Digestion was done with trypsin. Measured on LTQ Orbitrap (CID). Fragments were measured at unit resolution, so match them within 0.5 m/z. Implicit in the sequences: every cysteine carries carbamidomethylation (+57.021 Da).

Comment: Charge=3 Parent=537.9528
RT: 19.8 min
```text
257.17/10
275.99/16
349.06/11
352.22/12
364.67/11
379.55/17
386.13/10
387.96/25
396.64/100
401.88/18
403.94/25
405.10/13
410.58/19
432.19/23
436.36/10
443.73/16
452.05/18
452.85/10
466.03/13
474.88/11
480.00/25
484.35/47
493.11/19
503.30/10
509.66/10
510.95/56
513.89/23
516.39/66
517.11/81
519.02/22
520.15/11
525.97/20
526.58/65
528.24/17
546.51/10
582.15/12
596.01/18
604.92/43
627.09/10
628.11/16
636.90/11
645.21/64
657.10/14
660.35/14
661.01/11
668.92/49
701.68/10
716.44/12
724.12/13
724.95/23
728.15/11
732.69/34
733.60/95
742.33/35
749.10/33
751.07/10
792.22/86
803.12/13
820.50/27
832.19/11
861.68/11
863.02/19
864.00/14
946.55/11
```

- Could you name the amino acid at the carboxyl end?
  Lysine, symbol K.

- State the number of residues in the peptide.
  It has 13 residues.

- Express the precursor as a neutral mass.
  1610.837 Da [(m/z − 1.00728) × 3].

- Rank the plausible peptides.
  KKLSEYAM[Oxidation]QLQEK
Certainty: 0.99
Other candidates: n/a

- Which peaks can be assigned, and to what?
  257.17 (b2) | 275.99 (y2) | 396.64 (y6(2+)) | 403.94 (y3) | 410.58 (b7(2+)) | 432.19 (y7(2+)) | 484.35 (b8(2+)) | 513.89 (y8(2+)) | 517.11 (y4) | 604.92 (b10(2+)) | 645.21 (y5) | 668.92 (b11(2+)) | 733.60 (b12(2+)) | 742.33 (y12(2+)) | 749.10 (b6) | 792.22 (y6)

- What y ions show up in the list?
  y2, y3, y4, y5, y6, y7, y8 and y12.

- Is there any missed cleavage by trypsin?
  Missed sites: 2, after K1 and K2.

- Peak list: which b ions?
  b2, b6, b7, b8, b10, b11 and b12.

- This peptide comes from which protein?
  Small ribosomal subunit protein uS4 (rpsD, A0A2T5IR70), residues 42 to 54.